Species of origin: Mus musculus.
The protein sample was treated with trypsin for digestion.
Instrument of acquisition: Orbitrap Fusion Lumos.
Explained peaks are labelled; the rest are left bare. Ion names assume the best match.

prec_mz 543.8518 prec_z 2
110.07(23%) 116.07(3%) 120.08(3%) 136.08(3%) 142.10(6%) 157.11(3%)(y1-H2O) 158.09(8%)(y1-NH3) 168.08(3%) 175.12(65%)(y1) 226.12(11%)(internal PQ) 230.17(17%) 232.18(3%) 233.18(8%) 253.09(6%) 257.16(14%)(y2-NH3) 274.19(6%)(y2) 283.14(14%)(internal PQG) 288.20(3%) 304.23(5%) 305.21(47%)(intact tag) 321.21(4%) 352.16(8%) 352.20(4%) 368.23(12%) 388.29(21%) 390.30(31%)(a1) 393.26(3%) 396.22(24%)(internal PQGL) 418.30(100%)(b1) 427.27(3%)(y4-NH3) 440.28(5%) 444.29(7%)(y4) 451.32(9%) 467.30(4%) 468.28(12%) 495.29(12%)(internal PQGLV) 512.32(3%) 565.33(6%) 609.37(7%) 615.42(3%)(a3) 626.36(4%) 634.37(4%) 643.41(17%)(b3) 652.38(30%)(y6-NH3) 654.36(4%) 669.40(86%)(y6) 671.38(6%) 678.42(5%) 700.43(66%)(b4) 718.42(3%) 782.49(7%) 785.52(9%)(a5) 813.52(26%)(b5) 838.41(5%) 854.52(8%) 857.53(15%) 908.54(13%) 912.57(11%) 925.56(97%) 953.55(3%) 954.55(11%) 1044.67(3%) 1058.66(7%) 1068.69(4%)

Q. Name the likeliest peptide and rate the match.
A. (tmtpro)-LPQGLVR - 0.90; else (tmtpro)-LPQGIVR - 0.05
I/L variants: identical fragment masses.

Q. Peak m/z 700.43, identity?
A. m/z 700.43 corresponds to b4, i.e. the first 4 residues (LPQG), charge 1+.

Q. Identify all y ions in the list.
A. y1, y2, y4 and y6.

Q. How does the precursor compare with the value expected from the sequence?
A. Calculated m/z: 543.8514; error: +0.8 ppm.

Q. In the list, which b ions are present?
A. b1, b3, b4 and b5.